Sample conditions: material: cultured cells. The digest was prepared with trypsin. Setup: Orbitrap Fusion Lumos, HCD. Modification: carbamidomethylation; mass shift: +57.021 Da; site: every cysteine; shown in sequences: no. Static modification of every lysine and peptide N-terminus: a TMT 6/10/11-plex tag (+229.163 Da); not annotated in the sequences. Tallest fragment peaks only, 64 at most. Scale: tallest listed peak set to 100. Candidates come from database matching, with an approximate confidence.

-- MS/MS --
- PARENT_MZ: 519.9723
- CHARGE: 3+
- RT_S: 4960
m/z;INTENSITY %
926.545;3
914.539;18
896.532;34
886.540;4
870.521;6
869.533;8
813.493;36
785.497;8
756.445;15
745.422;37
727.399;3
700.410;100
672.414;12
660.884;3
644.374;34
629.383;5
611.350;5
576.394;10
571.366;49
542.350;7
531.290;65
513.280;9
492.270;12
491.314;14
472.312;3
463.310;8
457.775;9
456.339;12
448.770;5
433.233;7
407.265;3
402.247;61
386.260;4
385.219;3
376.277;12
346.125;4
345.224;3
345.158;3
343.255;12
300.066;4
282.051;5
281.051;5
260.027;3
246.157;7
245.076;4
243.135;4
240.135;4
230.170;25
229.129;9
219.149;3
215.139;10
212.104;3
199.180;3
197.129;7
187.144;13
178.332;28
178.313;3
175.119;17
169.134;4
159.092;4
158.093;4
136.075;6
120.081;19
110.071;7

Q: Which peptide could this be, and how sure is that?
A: LLDELTLEGVAR
Confidence: almost certain, 99%

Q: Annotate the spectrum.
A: y1-NH3 at 158.093; y1 at 175.119; internal LT-CO at 187.144; internal LT-H2O at 197.129; internal LT at 215.139; y2-NH3 at 229.129; cleaved tag at 230.170; internal EL at 243.135; internal DE at 245.076; y2 at 246.157; b1 at 343.255; y3 at 345.224; y4-NH3 at 385.219; y4 at 402.247; b2 at 456.339; y5-H2O at 513.280; y5 at 531.290; b3 at 571.366; y6 at 644.374; a4 at 672.414; b4 at 700.410; y7 at 745.422; a5 at 785.497; b5 at 813.493; b6-H2O at 896.532; b6 at 914.539

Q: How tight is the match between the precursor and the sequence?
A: The m/z should be 519.9732 in theory, so the error is -1.7 ppm.

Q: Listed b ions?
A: b1, b2, b3, b4, b5 and b6.